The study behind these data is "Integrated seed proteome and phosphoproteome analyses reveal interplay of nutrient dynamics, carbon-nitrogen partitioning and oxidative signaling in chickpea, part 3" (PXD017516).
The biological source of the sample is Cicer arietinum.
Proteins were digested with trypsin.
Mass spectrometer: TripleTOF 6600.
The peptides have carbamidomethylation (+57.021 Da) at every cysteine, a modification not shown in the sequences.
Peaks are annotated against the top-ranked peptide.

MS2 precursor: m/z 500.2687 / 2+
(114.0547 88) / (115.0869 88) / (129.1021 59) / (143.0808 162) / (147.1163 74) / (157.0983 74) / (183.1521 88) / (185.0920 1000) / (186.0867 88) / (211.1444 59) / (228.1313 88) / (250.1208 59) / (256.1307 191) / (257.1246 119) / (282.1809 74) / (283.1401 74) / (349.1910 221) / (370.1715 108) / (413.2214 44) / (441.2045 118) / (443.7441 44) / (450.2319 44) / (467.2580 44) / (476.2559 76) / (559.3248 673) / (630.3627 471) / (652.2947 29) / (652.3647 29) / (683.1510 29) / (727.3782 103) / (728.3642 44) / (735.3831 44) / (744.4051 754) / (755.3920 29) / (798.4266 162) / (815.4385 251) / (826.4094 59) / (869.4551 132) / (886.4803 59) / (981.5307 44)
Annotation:
b1	114.0547
internal AA-CO	115.0869
y1-H2O	129.1021
internal AA	143.0808
a2	157.0983
b2	185.0920
internal AN	186.0867
internal PI	211.1444
a3	228.1313
b3	256.1307
internal AAN	257.1246
internal API	282.1809
internal NAP	283.1401
y3	349.1910
b4	370.1715
internal PIAM	413.2214
b5	441.2045
y9^2	443.7441
y5	559.3248
y6	630.3627
y7-NH3	727.3782
y7	744.4051
y8	815.4385
y9-NH3	869.4551
y9	886.4803
Assignment: [Acetyl]-AAANAPIAMK (confident)
Monoisotopic mass: 998.5219 Da
Share of listed intensity explained: 86%
Bonds covered: 6 of 9
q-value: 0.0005
From protein: Clathrin heavy chain (LOC101514746, A0A1S2XL88)
Order not fixed by the main ion series: P6-I7, A8-K10